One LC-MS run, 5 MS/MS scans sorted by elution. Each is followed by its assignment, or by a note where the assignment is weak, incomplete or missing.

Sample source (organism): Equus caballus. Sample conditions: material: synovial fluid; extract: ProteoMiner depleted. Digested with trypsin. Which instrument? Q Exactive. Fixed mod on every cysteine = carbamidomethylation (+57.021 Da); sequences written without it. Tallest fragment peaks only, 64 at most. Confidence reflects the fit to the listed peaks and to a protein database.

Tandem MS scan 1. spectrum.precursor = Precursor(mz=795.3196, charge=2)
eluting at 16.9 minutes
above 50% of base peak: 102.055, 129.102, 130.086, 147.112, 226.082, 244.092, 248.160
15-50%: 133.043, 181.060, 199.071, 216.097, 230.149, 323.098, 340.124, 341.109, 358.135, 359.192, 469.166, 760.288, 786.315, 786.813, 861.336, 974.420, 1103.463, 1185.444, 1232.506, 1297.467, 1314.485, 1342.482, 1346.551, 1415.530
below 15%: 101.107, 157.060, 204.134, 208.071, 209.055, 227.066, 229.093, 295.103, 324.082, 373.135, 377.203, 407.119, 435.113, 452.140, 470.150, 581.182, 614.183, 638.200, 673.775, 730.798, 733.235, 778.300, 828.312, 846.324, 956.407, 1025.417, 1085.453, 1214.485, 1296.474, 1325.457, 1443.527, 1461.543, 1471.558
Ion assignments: none made
Proposed sequence: not identified

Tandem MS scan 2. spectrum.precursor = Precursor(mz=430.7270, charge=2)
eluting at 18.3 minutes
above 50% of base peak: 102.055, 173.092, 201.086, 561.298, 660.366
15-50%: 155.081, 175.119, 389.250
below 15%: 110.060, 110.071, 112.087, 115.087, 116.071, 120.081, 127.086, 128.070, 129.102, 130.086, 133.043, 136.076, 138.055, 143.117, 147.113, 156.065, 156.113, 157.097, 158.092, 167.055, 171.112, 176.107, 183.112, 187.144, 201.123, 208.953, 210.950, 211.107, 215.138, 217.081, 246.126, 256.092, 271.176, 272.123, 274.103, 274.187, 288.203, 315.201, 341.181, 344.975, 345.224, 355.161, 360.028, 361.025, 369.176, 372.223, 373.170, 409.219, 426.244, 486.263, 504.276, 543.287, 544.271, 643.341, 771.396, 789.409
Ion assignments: 175.12 = y1, 288.20 = y2, 389.25 = y3, 504.28 = y4, 561.30 = y5, 660.37 = y6, 789.41 = y7, 201.09 = b2, 158.09 = y1-17, 271.18 = y2-17, 372.22 = y3-17, 486.26 = y4-18, 543.29 = y5-18, 544.27 = y5-17, 643.34 = y6-17, 771.40 = y7-18, 173.09 = a2, 129.10 = internal VG-28, 157.10 = internal VG, 187.14 = internal TI-28, 215.14 = internal TI, 217.08 = internal DT, 256.09 = internal GDT-18, 272.12 = internal VGD, 274.10 = internal GDT, 373.17 = internal VGDT, 102.06 = Imm-E, 112.09 = Imm-R-17
Proposed sequence: AEVGDTIR 99%
Mods: none
Species: Equus caballus

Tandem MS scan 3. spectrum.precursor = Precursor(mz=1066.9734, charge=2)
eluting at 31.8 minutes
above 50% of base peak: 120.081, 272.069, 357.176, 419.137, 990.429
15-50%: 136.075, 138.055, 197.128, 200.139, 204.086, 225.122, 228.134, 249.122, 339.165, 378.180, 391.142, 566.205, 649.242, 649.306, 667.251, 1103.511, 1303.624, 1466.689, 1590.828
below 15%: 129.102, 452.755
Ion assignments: 649.31 = y5, 990.43 = y8, 1103.51 = y9, 1303.62 = y11, 1466.69 = y12, 272.07 = b2, 419.14 = b3, 566.21 = b4, 667.25 = b5, 129.10 = y1-18, 649.24 = b5-18, 391.14 = a3, 249.12 = internal FT, 120.08 = Imm-F, 136.08 = Imm-Y
Proposed sequence: CQ(-17.03)FFTYSLLPEDCRGEK 75%

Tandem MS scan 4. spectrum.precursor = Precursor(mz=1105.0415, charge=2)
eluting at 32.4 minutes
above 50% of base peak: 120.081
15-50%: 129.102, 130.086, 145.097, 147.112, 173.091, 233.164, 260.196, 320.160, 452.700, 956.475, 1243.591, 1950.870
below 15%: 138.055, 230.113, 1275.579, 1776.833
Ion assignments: 147.11 = y1, 260.20 = y2, 956.48 = y9, 1243.59 = y12, 1776.83 = y17, 173.09 = b2, 320.16 = b3, 129.10 = y1-18, 130.09 = y1-17, 145.10 = a2, 120.08 = Imm-F
Proposed sequence: TAFISDFAITADGQAFVGDIK with a sodium ion in place of a proton (+21.982 Da); the site is not settled 40%

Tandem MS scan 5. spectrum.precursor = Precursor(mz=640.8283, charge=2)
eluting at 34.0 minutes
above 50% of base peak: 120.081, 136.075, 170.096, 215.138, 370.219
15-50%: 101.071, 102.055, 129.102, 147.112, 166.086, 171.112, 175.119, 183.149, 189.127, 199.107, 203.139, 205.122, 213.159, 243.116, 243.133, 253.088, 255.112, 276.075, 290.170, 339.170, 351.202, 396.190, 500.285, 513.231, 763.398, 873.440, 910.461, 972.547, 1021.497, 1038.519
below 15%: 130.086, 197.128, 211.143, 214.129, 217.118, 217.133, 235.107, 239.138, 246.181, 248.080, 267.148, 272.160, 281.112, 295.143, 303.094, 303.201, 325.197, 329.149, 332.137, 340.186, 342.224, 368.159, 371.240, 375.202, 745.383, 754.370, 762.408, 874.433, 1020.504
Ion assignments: 166.09 = y1, 303.09 = y2, 513.23 = y4, 754.37 = y6, 910.46 = y8, 1038.52 = y9, 243.13 = b2, 1020.50 = y9-18, 1021.50 = y9-17, 215.14 = a2, 101.07 = Imm-Q, 102.06 = Imm-E, 120.08 = Imm-F
Proposed sequence: LEQGVQLPLDF + a sodium ion in place of a proton (+21.982 Da) (site open) 90%
Species: Equus caballus